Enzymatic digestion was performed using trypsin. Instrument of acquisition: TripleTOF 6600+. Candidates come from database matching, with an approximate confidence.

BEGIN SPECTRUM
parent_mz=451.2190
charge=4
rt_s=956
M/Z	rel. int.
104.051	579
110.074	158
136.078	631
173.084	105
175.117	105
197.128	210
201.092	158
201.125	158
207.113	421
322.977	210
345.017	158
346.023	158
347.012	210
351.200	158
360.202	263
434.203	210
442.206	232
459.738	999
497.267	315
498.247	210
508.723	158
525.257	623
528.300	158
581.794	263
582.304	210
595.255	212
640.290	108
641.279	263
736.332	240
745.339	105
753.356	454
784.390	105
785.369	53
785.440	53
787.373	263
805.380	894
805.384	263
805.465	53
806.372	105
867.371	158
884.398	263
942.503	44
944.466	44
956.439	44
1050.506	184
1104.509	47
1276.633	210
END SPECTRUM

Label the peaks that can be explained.
y1 175.117
y3 360.202
y4 497.267
y8 805.380
y9++ 459.738
y10++ 525.257
y11++ 581.794
y12 1276.633
y15++ 784.390
b7 753.356
b8 884.398
b7-NH3 736.332
b8-NH3 867.371
a2 207.113
immonium M 104.051
immonium H 110.074
immonium Y 136.078

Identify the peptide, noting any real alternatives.
1) AYGAYNLMLGGGHHGQR, probability 0.99

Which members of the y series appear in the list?
y1, y3, y4, y8, y9, y10, y11, y12 and y15.

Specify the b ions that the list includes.
b7 and b8.

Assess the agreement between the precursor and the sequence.
Using the theoretical m/z of 451.2192, one obtains an error of -0.5 ppm.

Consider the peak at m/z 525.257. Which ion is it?
m/z 525.257 is identified as y10++, representing the last 10 residues (MLGGGHHGQR), charge 2+.